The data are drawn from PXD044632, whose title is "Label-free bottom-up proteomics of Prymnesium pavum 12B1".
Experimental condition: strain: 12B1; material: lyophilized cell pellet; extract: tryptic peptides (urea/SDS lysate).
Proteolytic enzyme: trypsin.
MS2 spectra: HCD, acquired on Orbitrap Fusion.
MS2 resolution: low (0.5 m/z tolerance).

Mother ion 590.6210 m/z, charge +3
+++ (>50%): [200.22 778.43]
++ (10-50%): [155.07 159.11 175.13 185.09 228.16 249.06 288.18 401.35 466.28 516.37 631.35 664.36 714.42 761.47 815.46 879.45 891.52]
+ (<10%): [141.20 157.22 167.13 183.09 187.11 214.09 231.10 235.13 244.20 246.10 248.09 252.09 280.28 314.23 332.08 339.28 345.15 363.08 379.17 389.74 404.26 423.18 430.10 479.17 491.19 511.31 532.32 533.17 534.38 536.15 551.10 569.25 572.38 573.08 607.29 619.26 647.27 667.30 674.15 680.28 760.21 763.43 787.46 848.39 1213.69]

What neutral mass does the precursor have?
Take the m/z, subtract 1.00728, multiply what remains by 3, and you get 1768.841 Da.

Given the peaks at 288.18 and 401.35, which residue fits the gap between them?
Here the gap is 113.17, a match for leucine or isoleucine (L/I) with its residue mass of 113.08.

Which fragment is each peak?
- 175.13: y1 +R
- 288.18: y2 +I
- 401.35: y3 +I
- 516.37: y4 +D
- 631.35: y5 +D
- 879.45: y7 +TM[+15.9949]
- 228.16: b2 +NI
- 607.29: b5 +QHN
- 664.36: b6 +G
- 891.52: b8 +NI
- 157.22: y1-H2O
- 339.28: b3-NH3
- 647.27: b6-NH3
- 200.22: a2
- 761.47: y6-NH3 or b7-NH3
- 778.43: y6 or b7

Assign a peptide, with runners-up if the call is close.
NIQHNGNITM[+15.9949]DDIIR, 99%

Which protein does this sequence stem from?
60S ribosomal protein L12 (AB1Y20_010517, A0AB34IRQ7), residues 97 to 111.

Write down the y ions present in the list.
y1, y2, y3, y4, y5 and y7.